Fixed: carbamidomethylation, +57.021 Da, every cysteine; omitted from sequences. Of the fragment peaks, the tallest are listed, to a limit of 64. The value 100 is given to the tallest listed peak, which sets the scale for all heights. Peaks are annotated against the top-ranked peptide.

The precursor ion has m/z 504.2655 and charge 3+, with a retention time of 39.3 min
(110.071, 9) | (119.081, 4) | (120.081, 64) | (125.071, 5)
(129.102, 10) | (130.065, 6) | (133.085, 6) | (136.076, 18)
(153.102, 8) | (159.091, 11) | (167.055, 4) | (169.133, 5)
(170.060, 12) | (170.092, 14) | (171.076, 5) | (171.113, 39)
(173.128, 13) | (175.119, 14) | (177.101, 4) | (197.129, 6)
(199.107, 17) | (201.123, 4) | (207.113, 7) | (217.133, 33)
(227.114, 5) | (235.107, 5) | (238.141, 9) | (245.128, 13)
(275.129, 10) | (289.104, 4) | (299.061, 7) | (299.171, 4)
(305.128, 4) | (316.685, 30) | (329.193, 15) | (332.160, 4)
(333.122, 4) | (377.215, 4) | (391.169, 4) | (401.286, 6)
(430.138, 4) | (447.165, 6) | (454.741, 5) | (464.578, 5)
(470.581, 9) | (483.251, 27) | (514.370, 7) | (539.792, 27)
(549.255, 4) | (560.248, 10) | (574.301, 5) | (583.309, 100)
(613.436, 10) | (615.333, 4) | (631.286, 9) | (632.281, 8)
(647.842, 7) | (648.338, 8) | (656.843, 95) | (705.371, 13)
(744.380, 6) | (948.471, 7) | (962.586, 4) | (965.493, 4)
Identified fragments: 175.119 [y1], 329.193 [y3], 316.685 [y5^2], 454.741 [y7^2], 965.493 [y8], 483.251 [y8^2], 539.792 [y9^2], 583.309 [y10^2], 656.843 [y11^2], 705.371 [y12^2], 470.581 [y12^3], 199.107 [b2], 615.333 [y5-17], 744.380 [y6-17], 948.471 [y8-17], 574.301 [y10-18^2], 647.842 [y11-18^2], 171.113 [a2], 173.128 [int. SL-28], 201.123 [int. SL], 207.113 [int. FS-28], 217.133 [int. PF-28], 235.107 [int. FS], 245.128 [int. PF], 332.160 [int. PFS], 120.081 [imm F], 648.338 [y11-18^2 iso1]
Possible sequences:
1. TPFSLGFEFRPGR, probability 99%
Calculated monoisotopic mass: 1509.7728 Da
Bonds covered: 9 of 12
From protein: Ephrin-A5 (EFNA5, P52803)
Residues: 122-134
Organism: Homo sapiens
Order not fixed by the main ion series: F7-E8, F9-R10, P11-G12

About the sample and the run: The sample was prepared from Homo sapiens. Experimental condition: material: urine; clinical group: healthy; extract: protein fraction (ultrafiltration retentate, digested); fraction: fraction 7-9; method: LC-MS/MS, Q Exactive. Dissociation method: HCD.